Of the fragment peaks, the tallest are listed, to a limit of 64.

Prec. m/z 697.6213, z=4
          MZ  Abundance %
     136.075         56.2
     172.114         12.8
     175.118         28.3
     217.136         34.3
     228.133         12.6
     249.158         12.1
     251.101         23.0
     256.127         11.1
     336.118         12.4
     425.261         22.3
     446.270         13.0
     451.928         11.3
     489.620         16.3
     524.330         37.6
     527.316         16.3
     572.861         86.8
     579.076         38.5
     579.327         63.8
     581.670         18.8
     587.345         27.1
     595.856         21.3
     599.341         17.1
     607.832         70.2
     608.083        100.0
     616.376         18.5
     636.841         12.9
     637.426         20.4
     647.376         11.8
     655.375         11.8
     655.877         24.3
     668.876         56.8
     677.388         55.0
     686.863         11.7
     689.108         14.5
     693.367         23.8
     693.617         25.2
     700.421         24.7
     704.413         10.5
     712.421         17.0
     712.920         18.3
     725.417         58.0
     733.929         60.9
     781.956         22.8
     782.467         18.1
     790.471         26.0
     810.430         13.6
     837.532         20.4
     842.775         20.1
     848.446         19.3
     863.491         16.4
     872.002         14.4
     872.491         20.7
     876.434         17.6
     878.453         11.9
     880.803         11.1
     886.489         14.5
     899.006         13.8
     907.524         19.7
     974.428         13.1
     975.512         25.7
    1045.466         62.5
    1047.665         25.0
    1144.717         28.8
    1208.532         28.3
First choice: MLDDRGNTAAYLLYAFTRIRSIAR (prob. 90%)
Mods: none | Precursor error: -3.2 ppm | Bond coverage: 10 of 23 | Neutral mass: 2786.456 Da
Explained peaks: {"imm(Y)": 136.075, "y1": 175.118, "a2": 217.136, "y4": 446.270, "y11(3+)": 451.928, "y12(3+)": 489.620, "y13(3+)": 527.316, "y14(3+)": 581.670, "y10-NH3(2+)": 587.345, "y10(2+)": 595.856, "y21(4+)": 607.832, "y21(4+) iso1": 608.083, "y11-NH3(2+)": 668.876, "y11(2+)": 677.388, "p-NH3(4+)": 693.367, "p-NH3(4+) iso1": 693.617, "y12-NH3(2+)": 725.417, "y12(2+)": 733.929, "y13-NH3(2+)": 781.956, "y13(2+)": 790.471, "y22(3+)": 848.446, "y14-NH3(2+)": 863.491, "y14(2+)": 872.002, "y15-NH3(2+)": 899.006, "y15(2+)": 907.524, "b9": 974.428, "b10": 1045.466, "b11": 1208.532}
Likely also present: DYGALKDIVINANPASPPLSLLVLHR, 4+, precursor 697.39. Ions: b3 336.118, y3 425.261, y4 524.330, y7 837.532, b9 975.512, y9 1047.665, y10 1144.717

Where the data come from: This sample is of Homo sapiens origin. Cleavage enzyme: trypsin. Dissociation method: HCD.